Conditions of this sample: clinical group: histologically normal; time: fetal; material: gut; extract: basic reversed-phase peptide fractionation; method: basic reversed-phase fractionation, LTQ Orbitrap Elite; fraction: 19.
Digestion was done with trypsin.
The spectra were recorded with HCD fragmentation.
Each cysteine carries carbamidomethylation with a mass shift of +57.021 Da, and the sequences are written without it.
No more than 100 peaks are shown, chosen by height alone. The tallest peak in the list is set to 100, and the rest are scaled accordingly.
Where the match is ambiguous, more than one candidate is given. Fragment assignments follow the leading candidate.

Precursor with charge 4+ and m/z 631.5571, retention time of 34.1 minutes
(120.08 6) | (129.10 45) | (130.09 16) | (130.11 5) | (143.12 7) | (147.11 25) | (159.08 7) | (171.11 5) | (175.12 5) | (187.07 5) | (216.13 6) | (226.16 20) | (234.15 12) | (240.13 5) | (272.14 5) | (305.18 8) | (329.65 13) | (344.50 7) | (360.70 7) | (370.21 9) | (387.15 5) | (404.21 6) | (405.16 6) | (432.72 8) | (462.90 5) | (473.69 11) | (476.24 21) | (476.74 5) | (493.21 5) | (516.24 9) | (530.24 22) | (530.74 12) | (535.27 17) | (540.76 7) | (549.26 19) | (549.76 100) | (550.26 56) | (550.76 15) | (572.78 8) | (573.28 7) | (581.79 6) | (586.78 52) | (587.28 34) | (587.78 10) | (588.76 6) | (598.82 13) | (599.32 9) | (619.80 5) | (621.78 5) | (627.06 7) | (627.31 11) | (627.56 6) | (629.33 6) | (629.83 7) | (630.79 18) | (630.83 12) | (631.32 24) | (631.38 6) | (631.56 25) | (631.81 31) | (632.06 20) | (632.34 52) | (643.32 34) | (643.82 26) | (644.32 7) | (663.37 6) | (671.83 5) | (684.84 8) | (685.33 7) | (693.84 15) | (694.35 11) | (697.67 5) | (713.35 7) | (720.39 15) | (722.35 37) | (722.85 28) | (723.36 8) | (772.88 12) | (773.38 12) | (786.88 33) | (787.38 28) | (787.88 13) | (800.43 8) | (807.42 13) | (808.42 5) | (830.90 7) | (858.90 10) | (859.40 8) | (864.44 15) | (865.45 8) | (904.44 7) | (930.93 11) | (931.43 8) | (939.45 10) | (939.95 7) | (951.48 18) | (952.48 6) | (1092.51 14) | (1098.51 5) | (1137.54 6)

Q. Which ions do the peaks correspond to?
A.
586.78: b9(2+)
129.10: y1-18
722.35: b12(2+)
643.32: b10(2+)
587.28: b9(2+) M+1
786.88: b13(2+)
631.81: precursor(4+) M+1
722.85: b12(2+) M+1
787.38: b13(2+) M+1
643.82: b10(2+) M+1
147.11: y1
631.56: precursor(4+)
530.24: b8(2+)
476.24: y10(2+)
632.06: precursor(4+) M+2
951.48: y10
535.27: y5
130.09: y1-17
864.44: y9
720.39: y7
693.84: b11(2+)
787.88: b13(2+) M+2
807.42: y8
329.65: b5(2+)
234.15: y2
530.74: b8(2+) M+1
627.31: precursor-17(4+)
930.93: b17(2+)
473.69: b7(2+)
694.35: b11(2+) M+1
587.78: b9(2+) M+2
858.90: b15(2+)
723.36: b12(2+) M+2
305.18: y3
432.72: y9(2+)
859.40: b15(2+) M+1
684.84: b11-18(2+)
865.45: y9 M+1
931.43: b17(2+) M+1
159.08: int(TG)
627.06: precursor-18(4+)
644.32: b10(2+) M+2
713.35: b12-18(2+)
360.70: y7(2+)
685.33: b11-17(2+)
627.56: precursor-17(4+) M+1
1137.54: y12
404.21: y8(2+)
216.13: y2-18
952.48: y10 M+1
663.37: y6
619.80: y13(2+)
476.74: y10(2+) M+1
187.07: int(GE)
130.11: y1-18 M+1
462.90: b11(3+)
272.14: b2
808.42: y8 M+1

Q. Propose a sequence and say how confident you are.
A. DRDRDQCILITGESGSGKTEASK [very strong, 99%]